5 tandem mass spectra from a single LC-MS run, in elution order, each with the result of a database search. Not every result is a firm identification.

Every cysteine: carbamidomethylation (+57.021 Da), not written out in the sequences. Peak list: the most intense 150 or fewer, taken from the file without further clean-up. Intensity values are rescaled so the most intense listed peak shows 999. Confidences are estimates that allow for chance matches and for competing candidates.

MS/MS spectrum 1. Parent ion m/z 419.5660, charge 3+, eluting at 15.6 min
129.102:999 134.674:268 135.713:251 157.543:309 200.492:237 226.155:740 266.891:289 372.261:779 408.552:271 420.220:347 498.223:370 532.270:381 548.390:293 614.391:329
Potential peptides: {"KEEQQLEPKK": "60%", "anything else": "40%"}
Annotation:
y1-H2O: 129.102
y3: 372.261
b4-NH3: 498.223
y5: 614.391

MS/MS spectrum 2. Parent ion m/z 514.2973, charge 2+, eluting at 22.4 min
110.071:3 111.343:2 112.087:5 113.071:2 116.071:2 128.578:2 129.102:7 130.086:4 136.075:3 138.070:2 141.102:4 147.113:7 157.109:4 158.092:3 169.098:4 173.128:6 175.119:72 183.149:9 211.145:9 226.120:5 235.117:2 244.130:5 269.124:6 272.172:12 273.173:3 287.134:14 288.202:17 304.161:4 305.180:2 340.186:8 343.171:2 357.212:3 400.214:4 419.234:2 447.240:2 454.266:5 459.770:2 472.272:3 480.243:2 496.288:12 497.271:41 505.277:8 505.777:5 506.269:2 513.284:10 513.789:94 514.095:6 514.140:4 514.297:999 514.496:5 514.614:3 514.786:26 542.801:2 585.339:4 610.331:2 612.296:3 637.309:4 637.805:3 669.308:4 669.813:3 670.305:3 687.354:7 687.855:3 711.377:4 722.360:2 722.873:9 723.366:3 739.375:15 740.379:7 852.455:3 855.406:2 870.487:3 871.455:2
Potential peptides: none found

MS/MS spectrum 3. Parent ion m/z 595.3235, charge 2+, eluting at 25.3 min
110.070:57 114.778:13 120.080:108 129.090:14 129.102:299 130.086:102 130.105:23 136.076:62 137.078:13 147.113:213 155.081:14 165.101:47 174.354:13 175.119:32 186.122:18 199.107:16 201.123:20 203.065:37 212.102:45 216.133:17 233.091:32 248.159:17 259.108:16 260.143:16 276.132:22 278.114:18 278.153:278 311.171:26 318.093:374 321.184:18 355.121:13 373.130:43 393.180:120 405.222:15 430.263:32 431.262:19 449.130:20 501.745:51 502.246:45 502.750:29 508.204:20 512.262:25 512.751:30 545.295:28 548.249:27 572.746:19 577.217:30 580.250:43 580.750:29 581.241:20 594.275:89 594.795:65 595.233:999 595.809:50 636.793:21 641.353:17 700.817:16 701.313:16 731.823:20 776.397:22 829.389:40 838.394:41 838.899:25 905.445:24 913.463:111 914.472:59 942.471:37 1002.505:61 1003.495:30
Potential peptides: no reliable match

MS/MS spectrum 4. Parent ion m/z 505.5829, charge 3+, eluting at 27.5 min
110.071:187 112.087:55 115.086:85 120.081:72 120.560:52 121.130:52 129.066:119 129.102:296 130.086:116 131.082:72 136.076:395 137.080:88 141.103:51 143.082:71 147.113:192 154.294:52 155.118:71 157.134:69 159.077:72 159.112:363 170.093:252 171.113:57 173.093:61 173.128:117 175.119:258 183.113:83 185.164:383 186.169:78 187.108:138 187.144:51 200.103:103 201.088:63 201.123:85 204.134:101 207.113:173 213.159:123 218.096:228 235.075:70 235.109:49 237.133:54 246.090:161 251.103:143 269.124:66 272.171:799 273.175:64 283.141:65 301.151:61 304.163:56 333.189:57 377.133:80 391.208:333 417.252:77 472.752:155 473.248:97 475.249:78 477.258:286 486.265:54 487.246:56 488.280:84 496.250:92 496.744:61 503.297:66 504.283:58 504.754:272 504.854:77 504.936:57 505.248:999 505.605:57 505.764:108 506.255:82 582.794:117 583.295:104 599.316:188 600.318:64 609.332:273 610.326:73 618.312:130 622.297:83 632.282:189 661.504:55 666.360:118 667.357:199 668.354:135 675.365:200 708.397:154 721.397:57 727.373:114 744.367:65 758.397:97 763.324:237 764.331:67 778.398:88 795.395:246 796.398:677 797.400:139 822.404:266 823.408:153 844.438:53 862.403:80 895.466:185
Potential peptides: unknown

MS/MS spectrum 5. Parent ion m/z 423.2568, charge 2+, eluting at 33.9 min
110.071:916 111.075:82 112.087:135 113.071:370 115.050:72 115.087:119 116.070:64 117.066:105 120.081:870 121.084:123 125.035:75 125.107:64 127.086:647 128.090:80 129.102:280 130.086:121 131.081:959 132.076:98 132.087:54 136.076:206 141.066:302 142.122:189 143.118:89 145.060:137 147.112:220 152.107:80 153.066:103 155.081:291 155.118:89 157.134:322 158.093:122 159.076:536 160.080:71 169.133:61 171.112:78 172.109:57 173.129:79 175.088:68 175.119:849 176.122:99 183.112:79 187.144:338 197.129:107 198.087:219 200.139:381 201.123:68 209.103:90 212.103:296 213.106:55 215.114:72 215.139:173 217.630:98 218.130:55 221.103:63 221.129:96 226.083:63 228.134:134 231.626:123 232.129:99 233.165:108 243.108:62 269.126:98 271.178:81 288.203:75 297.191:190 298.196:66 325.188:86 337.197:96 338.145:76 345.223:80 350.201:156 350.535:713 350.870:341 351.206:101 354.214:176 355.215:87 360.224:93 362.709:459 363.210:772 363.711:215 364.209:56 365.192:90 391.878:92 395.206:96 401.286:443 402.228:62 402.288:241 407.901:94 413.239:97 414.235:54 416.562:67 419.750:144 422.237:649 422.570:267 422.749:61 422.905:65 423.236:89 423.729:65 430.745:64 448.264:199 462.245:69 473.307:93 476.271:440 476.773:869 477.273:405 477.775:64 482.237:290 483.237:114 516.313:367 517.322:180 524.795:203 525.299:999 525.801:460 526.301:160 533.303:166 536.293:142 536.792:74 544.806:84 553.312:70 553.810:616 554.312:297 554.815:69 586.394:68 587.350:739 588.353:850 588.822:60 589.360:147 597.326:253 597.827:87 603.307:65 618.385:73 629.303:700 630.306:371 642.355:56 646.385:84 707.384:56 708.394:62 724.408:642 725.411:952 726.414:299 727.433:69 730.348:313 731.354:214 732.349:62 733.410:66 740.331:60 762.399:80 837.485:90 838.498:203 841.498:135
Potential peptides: no peptide assigned

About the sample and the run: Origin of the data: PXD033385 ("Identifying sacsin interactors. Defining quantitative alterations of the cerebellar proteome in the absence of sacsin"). Organisms in this study: Homo sapiens and Mus musculus. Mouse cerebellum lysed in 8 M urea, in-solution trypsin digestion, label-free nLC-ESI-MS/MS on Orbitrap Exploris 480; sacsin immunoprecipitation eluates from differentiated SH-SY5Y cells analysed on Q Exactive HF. For digestion, trypsin was used. Fragmentation method: HCD.